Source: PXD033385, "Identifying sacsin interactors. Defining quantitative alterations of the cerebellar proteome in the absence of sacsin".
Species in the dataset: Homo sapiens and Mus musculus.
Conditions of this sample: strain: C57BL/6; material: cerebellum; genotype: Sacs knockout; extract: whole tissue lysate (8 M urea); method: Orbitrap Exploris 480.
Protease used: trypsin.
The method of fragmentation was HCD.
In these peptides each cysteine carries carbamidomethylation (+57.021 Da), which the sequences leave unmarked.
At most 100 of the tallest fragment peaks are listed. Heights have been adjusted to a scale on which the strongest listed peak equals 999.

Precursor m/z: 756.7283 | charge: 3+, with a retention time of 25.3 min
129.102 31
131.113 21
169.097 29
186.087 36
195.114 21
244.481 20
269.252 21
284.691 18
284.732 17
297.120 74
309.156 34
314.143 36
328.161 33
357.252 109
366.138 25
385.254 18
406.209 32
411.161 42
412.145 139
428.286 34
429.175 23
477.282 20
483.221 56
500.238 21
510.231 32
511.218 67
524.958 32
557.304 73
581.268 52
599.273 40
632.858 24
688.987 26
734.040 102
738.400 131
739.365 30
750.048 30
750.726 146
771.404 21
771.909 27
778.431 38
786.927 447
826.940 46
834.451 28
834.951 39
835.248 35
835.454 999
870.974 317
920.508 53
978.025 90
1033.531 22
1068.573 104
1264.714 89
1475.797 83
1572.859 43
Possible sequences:
1) QGQDVAPPPNPVPQRTSPTGPK	90%
PTMs: none
Chemical formula: C98H158N30O32
Calculated monoisotopic mass: 2267.1658 Da
Precursor error: -1.2 ppm
Matched intensity: 79%
Cleavages seen: 9 of 21
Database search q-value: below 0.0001
Measured neutral mass: 2267.163 Da
Ions assigned: 129.102 y1-H2O+, 169.097 AP internal, 186.087 b2+, 195.114 PP internal, 297.120 b3-NH3+, 309.156 PPN internal, 314.143 b3+, 406.209 PPPN internal, 411.161 b4-H2O+, 412.145 b4-NH3+, 429.175 b4+, 510.231 b5-H2O+, 511.218 b5-NH3+, 581.268 b6-H2O+, 599.273 b6+, 632.858 y12++, 738.400 y14++, 750.726 precursor-H2O+++, 786.927 y15++, 826.940 y16-NH3++, 835.454 y16++, 870.974 y17++, 920.508 y18++, 978.025 y19++, 1033.531 y20-NH3++, 1068.573 y10+, 1264.714 y12+, 1475.797 y14+, 1572.859 y15+